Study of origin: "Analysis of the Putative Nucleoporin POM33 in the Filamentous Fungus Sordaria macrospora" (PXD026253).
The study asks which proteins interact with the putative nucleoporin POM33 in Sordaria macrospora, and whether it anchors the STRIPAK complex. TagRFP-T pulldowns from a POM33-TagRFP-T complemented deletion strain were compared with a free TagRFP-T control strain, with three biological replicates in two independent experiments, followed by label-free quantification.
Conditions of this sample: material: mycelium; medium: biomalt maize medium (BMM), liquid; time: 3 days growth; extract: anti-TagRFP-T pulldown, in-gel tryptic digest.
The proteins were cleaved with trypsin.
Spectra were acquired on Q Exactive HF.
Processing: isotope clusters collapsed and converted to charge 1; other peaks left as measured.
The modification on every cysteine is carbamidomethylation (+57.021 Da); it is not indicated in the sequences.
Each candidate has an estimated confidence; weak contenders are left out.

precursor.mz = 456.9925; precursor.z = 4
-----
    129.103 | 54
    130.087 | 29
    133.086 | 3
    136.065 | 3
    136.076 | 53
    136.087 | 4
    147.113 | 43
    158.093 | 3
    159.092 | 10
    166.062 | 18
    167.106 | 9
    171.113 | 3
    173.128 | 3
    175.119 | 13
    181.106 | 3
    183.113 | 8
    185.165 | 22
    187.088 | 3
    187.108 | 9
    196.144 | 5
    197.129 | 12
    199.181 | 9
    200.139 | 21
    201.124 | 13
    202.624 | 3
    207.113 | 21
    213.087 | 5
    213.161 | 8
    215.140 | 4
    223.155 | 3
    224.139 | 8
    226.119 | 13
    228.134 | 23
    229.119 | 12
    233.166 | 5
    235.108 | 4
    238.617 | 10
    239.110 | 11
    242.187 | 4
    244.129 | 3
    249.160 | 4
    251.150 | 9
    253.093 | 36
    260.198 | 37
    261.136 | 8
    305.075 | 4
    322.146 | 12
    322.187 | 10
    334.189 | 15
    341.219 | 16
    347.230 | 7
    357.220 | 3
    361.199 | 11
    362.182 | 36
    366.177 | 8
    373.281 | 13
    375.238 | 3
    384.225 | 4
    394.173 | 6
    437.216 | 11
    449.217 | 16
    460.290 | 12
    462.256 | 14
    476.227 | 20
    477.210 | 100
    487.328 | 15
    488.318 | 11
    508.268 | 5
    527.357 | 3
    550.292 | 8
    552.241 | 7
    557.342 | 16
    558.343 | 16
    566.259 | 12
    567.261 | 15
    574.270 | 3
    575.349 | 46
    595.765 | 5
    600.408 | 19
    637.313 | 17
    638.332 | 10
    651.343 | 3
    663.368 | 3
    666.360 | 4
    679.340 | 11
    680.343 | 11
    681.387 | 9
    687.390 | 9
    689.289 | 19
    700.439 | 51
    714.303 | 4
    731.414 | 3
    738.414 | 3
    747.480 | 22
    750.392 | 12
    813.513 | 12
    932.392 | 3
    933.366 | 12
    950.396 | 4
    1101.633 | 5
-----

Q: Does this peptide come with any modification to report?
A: No, none to report.

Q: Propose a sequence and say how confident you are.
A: QIHDPDEDKFLNLLK (firm, 99%)

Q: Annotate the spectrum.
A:
y(1)-H2O+	129.103
y(1)-NH3+	130.087
y(1)+	147.113
b(3)-H2O++	181.106
b(2)-H2O+	224.139
b(4)-H2O++	238.617
b(4)-NH3++	239.110
y(2)-H2O+	242.187
y(2)+	260.198
LNL internal	341.219
b(3)-H2O+	361.199
b(3)-NH3+	362.182
IHD internal	366.177
y(3)+	373.281
b(4)-H2O+	476.227
b(4)-NH3+	477.210
y(4)+	487.328
b(5)-NH3+	574.270
y(5)+	600.408
y(11)++	666.360
b(6)-NH3+	689.289
y(6)+	747.480
b(8)-H2O+	932.392
b(8)-NH3+	933.366
b(8)+	950.396
y(9)-H2O+	1101.633

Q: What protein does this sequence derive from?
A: SAC domain-containing protein (SMACR_01583, A0A8S9A2D9), residues 105 to 119.

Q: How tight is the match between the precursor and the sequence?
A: We calculate m/z 456.9927, so the error is -0.5 ppm.